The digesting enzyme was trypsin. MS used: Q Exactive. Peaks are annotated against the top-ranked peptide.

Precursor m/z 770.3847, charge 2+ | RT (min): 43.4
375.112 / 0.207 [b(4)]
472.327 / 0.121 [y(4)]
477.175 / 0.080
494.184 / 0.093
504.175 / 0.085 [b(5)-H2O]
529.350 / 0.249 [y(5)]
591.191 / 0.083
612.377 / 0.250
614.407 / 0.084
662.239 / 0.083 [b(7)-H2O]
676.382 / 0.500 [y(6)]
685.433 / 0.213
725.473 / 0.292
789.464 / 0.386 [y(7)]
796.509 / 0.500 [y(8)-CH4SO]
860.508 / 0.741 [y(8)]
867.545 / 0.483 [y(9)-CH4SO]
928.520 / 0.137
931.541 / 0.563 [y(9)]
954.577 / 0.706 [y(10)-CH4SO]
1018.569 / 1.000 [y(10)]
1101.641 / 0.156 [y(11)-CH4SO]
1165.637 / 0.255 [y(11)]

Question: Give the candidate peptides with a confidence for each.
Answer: DGSDFSAAIM[Oxidation]GALLR
Conf.: highly likely

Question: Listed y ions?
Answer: y4, y5, y6, y7, y8, y9, y10 and y11.